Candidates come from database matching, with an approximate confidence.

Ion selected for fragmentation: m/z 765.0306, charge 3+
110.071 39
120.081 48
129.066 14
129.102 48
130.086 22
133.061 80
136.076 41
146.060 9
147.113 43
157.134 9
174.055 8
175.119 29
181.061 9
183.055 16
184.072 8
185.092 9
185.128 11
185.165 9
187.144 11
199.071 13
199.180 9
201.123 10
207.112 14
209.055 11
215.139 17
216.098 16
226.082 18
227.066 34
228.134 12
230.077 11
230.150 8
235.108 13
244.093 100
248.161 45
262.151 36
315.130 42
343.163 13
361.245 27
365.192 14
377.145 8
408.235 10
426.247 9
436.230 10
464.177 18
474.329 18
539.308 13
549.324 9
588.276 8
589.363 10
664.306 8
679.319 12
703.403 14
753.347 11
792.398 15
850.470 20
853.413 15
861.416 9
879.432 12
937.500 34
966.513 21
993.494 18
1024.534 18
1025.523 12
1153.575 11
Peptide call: DQALNHLSNM(ox)ESSFNDLLTK (high)
Modified residues: oxidation on M10; Elemental formula: C96H153N27O36S; Monoisotopic mass: 2292.0692 Da; Error: +0.3 ppm; Bond coverage: 14 of 19; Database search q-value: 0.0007; Neutral mass: 2292.070 Da; Order taken from the database: D1-Q2, L4-H6, N9-M10, N15-D16
Fragment assignments:
- 110.071: imm. H
- 120.081: imm. F
- 129.102: y1-H2O
- 130.086: y1-NH3
- 147.113: y1
- 157.134: int. AL-CO
- 185.128: int. AL
- 187.144: int. LT-CO
- 201.123: int. LS
- 207.112: int. SF-CO
- 215.139: int. LT
- 216.098: a2
- 226.082: b2-H2O
- 227.066: b2-NH3
- 228.134: int. LN
- 230.077: int. ND
- 230.150: y2-H2O
- 235.108: int. SF
- 244.093: b2
- 248.161: y2
- 315.130: b3
- 343.163: int. NDL
- 361.245: y3
- 365.192: int. LNH
- 377.145: int. FND
- 436.230: int. ALNH
- 464.177: int. SFND
- 474.329: y4
- 679.319: b6
- 703.403: y6
- 792.398: b7
- 850.470: y7
- 861.416: b8-H2O
- 879.432: b8
- 937.500: y8
- 1024.534: y9
- 1153.575: y10

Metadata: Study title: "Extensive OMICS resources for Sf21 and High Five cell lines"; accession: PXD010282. Species listed for the study: Spodoptera frugiperda and Trichoplusia ni. Experimental condition: strain: Sf21; material: cells; extract: tryptic peptides, high pH reversed-phase prefractionated; method: MaxQuant Andromeda peak list, HCD FTMS. Digestion protease: trypsin. The software merged each recognised isotope cluster into one peak at charge 1.